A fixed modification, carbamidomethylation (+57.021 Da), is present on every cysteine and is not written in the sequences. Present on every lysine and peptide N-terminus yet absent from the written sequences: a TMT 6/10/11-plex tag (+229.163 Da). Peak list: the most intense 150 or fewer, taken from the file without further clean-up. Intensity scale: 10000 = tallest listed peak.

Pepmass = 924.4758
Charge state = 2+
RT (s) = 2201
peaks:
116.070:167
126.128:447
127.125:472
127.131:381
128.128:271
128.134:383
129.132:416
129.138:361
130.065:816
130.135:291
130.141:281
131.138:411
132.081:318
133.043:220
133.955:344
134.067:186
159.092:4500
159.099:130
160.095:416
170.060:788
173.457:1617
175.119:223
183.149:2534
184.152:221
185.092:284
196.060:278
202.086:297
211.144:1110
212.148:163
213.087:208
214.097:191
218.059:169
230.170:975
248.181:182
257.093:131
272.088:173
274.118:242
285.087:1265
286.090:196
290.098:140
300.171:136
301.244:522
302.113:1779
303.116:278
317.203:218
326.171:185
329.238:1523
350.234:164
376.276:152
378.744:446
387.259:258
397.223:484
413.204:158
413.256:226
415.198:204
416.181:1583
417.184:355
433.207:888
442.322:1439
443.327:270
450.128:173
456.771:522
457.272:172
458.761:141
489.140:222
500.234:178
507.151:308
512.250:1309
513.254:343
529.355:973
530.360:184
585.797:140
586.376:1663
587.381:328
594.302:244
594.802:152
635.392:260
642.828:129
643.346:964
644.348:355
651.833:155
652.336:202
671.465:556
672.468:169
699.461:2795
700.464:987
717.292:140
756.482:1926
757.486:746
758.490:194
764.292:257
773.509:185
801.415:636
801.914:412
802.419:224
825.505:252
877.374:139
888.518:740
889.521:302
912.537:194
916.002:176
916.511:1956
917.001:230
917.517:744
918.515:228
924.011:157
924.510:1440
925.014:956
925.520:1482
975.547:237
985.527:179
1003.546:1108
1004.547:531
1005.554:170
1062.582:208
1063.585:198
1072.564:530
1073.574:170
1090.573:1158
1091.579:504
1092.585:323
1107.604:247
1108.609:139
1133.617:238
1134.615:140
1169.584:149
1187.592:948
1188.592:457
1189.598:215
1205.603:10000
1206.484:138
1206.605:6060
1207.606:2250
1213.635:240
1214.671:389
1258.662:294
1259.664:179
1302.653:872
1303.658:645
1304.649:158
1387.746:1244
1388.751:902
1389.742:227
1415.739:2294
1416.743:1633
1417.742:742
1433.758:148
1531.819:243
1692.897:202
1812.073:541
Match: VISGLGCSSDPIWDL [confident, 99%]
Modifications: only the fixed ones; Molecular formula: C79[13C]4H131N18[15N]O26S; Monoisotopic mass: 1846.9338 Da; Precursor mass error: +1.8 ppm; Intensity explained: 76%; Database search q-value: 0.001; Protein's organism: Homo sapiens; Neutral mass: 1846.937 Da; Peptide ends: one end was not made by the enzyme
Peak labels: b(10) (1205.60); b(10)+i (1206.61); imm W (159.09); b(5) (699.46); int. PI-28 (183.15); b(12) (1415.74); b(10)+2i (1207.61); b(7) (916.51); b(6) (756.48); int. WD (302.11); b(4) (586.38); b(12)+i (1416.74); b(1) (329.24); b(2) (442.32); int. DPIW (512.25); a(12) (1387.75); b(9) (1090.57); int. PI (211.14); b(8) (1003.55); b(5)+i (700.46); intact tag (230.17); b(3) (529.36); y(5) (643.35); b(10)-18 (1187.59); a(12)+i (1388.75); y(3) (433.21); b(11) (1302.65); b(6)+i (757.49); b(7)+i (917.52); b(12)+2i (1417.74); a(7) (888.52); b(11)+i (1303.66); a(5) (671.47); b(8)+i (1004.55); b(9)-18 (1072.56); a(1) (301.24); b(9)+i (1091.58); int. PIW (397.22); tag reporter (127.13); b(10)-18+i (1188.59); tag reporter (126.13); tag reporter (129.13); imm W+i (160.10); tag reporter (131.14); tag reporter (128.13); tag reporter (127.13); tag reporter (129.14); y(5)+i (644.35); int. DPIW+i (513.25); b(4)+i (587.38); b(9)+2i (1092.59); a(7)+i (889.52); tag reporter (130.14); int. DP-28 (185.09); tag reporter (130.14); int. WD+i (303.12); tag reporter (128.13); b(2)+i (443.33); int. WD-28 (274.12); a(8) (975.55); b(7)+2i (918.52); int. PI-28+i (184.15); imm C(cam) (133.04); b(10)-18+2i (1189.60); int. DP (213.09); a(9) (1062.58); y(3)-18 (415.20); a(9)+i (1063.59); b(6)+2i (758.49); int. DPI (326.17); b(3)+i (530.36); b(8)-18 (985.53); int. SSD-18 (272.09); int. CSSD (450.13); b(9)-18+i (1073.57); b(8)+2i (1005.55); int. GC (218.06); a(5)+i (672.47); int. PI+i (212.15); int. SDPI (413.20); int. SSD (290.10); int. IW (300.17)

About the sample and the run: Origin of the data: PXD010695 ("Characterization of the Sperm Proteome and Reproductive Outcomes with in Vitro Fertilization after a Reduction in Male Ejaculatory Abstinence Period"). The sample was obtained from Homo sapiens. Experimental condition: material: sperm from semen; clinical group: normal. The proteins had been digested by trypsin. Acquisition details: instrument Orbitrap Fusion, fragmentation HCD.